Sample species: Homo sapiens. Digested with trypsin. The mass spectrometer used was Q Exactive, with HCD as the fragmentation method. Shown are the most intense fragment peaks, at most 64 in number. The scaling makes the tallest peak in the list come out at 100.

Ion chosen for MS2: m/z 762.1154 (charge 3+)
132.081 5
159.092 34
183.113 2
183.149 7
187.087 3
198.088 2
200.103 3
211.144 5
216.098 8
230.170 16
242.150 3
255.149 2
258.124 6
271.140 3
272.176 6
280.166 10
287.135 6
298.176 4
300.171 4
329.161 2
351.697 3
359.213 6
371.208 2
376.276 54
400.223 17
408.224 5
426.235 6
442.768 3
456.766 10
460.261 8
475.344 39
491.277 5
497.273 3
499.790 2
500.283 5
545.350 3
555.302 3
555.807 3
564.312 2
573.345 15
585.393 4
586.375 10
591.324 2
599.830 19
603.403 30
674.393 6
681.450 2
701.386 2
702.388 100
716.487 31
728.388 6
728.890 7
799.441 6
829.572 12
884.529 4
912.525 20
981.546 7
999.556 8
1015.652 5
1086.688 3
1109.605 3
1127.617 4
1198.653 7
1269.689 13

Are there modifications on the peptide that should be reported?
Yes. On the peptide: a TMT 6/10/11-plex tag on the N-terminus and a TMT 6/10/11-plex tag on K16.

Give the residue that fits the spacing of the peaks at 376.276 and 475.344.
Between the peaks lies a gap of 99.068, matching valine (V), for which the residue mass is 99.068.

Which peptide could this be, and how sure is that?
(+229.16)-ETLEPLSQAAWLLQVK(+229.16) 0.99

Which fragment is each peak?
376.276: y1; 475.344: y2; 603.403: y3; 716.487: y4; 829.572: y5; 1015.652: y6; 1086.688: y7; 359.213: b1; 460.261: b2; 573.345: b3; 702.388: b4; 799.441: b5; 912.525: b6; 999.556: b7; 1127.617: b8; 1198.653: b9; 1269.689: b10; 585.393: y3-H2O; 586.375: y3-NH3; 981.546: b7-H2O; 1109.605: b8-H2O; 545.350: a3; 674.393: a4; 884.529: a6; 183.149: internal PL-CO; 198.088: internal SQ-H2O; 200.103: internal QA; 211.144: internal PL; 216.098: internal SQ; 242.150: internal LQ; 258.124: internal AW; 271.140: internal QAA; 272.176: internal WL-CO; 280.166: internal PLS-H2O; 287.135: internal SQA; 298.176: internal PLS; 300.171: internal WL; 329.161: internal AAW; 371.208: internal AWL; 426.235: internal PLSQ; 497.273: internal PLSQA; 159.092: imm(W); 230.170: cleaved tag

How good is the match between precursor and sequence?
Theoretical m/z = 762.1154, thus error = 0.0 ppm.

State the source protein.
Unconventional myosin-Vc (MYO5C, Q9NQX4), residues 1629 to 1644.